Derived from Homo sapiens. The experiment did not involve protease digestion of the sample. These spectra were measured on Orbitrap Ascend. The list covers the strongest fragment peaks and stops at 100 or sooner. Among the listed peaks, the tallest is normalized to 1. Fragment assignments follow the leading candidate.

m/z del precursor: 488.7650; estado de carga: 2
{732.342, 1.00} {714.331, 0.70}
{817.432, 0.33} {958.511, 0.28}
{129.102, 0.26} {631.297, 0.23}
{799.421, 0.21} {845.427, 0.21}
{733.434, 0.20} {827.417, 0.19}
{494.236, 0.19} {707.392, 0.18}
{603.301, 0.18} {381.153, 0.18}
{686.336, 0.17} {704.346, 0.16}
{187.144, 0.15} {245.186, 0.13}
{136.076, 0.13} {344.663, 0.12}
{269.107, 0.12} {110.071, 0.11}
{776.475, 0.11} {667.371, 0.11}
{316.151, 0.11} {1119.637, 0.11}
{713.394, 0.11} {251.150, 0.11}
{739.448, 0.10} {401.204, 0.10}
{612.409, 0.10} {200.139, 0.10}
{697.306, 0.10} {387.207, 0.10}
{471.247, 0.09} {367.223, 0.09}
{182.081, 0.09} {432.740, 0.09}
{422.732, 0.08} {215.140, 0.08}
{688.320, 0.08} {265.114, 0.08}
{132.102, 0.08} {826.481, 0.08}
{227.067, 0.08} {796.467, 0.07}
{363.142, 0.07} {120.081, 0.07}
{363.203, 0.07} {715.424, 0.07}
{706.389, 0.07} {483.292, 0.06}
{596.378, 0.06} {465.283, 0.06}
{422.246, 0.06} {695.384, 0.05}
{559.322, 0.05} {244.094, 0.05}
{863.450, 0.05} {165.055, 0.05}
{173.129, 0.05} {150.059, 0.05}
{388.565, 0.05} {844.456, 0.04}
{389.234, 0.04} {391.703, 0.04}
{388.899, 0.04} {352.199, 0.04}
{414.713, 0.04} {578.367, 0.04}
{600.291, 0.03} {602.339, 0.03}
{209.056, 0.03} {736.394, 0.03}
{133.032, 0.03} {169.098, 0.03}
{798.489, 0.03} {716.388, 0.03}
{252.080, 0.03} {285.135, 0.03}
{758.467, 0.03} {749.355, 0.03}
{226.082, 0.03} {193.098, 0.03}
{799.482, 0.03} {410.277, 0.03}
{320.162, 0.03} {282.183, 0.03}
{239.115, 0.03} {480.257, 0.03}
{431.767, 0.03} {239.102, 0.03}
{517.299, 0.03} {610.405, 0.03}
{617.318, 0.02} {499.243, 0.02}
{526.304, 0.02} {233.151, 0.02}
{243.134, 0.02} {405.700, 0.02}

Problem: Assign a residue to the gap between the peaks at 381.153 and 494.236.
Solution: A residue mass of 113.084, that of leucine or isoleucine (L/I), matches the observed gap of 113.083.

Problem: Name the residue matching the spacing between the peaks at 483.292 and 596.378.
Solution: The two peaks differ by 113.086; this matches leucine or isoleucine (L/I), residue mass 113.084.

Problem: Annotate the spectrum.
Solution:
y1 +L	132.102
y2 +L	245.186
y4 +HT	483.292
y5 +L	596.378
y6 +H	733.434
y6²⁺	367.223
b2 +DQ	244.094
b3 +H	381.153
b4 +L	494.236
b5 +H	631.297
b5²⁺	316.151
b6 +T	732.342
b7 +L	845.427
y4-H2O	465.283
y5-H2O	578.367
y6-H2O	715.424
y7-H2O²⁺	422.246
b2-H2O	226.082
b2-NH3	227.067
b3-H2O	363.142
b6-H2O	714.331
b7-H2O	827.417
a5	603.301
a6	704.346
a7	817.432
precursor-NH3²⁺	480.257
TL-CO internal	187.144
TL internal	215.140
HT internal	239.115
HL internal	251.150
LHT internal	352.199
imm H	110.071

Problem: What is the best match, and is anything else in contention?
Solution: DQHLHTLL
Reliability: 99%

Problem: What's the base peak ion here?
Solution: What appears at m/z 732.342 is b6, namely the first 6 residues (DQHLHT), charge 1+.

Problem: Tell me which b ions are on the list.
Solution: b2, b3, b4, b5, b6 and b7.

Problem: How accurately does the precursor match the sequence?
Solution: Referenced to the computed m/z of 488.7642, the error is +1.7 ppm.

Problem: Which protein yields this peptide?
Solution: Peripheral plasma membrane protein CASK (CASK, O14936), residues 377 to 384.